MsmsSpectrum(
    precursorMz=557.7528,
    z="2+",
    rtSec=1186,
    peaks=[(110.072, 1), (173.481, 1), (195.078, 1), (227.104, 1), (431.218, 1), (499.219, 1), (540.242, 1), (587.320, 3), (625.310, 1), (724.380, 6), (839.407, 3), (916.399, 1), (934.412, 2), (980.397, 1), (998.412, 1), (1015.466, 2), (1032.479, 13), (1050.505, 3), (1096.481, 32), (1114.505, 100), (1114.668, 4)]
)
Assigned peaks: {"y4": 431.22, "y5 +R": 587.32, "y6 +H": 724.38, "y7 +D": 839.41, "b8²⁺": 499.22, "b8-NH3": 980.40, "precursor": 1114.51, "Imm-H": 110.07}
Possible sequences: {"QM[+15.9949]DHRPESV": "90%"}
PTMs: oxidation on M2
Error: +3.4 ppm
Explained intensity: 64%
Bond coverage: 5 of 8
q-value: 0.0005
Protein: Protein downstream neighbor of Son (DONSON, Q9NYP3)
Protein positions: 392-400
Order not shown by the fragments: Q1-M2, P6-S8

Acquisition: Biological source: Homo sapiens. Sample details: run type: fraction series; strain: SK-N-MC expressing HLA-A*02:01; material: cells; health: Ewing sarcoma; treatment: untreated; extract: HLA class I peptides (bb7.2 immunoprecipitation); fraction: 9. No digest: the peptides were measured without adding a protease. Which instrument? Orbitrap Fusion.